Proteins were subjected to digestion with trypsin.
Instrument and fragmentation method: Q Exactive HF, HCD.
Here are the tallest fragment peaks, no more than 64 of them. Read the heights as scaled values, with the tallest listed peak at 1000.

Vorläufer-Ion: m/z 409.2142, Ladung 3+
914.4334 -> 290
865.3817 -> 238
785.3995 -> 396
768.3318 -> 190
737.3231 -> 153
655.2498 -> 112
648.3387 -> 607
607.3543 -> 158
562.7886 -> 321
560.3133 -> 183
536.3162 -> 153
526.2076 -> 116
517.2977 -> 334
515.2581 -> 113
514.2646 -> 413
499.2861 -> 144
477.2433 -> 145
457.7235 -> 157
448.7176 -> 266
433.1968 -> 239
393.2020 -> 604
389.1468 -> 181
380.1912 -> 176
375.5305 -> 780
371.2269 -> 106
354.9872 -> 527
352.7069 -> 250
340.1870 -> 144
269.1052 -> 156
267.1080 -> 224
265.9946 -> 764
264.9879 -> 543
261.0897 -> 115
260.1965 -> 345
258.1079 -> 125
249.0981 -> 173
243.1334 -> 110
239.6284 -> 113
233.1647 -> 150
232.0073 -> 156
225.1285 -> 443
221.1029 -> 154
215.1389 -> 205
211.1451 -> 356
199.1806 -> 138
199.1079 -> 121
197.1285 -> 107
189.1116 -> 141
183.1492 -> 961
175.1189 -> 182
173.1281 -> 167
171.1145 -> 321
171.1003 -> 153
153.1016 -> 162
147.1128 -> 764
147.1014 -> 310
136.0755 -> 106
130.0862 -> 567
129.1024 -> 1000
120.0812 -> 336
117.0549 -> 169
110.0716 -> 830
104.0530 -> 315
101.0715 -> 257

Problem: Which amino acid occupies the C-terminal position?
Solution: The residue is lysine (K).

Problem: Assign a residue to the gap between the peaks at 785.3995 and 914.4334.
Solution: With a residue mass of 129.0426, glutamate (E) matches the gap of 129.0339.

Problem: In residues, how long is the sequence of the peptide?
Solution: Residues: 10.

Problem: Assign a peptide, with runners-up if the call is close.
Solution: TPLEHMEQLK [99%]

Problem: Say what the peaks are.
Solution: {"y1-H2O": 129.10, "H immonium": 110.07, "y9+++": 375.53, "y1": 147.11, "y5": 648.34, "y6++": 393.20, "y1-NH3": 130.09, "y8++": 514.26, "y6": 785.40, "y2": 260.20, "y4": 517.30, "a2": 171.11, "y9++": 562.79, "M immonium": 104.05, "y7": 914.43, "y7-H2O++": 448.72, "Q immonium": 101.07, "int(MEQ)": 389.15, "int(LEH)": 380.19, "y7++": 457.72, "int(PLEHME)": 737.32, "int(PLEH)": 477.24, "int(PLE)": 340.19, "y4-H2O": 499.29, "b2": 199.11, "int(HMEQ)": 526.21, "y3-NH3": 371.23}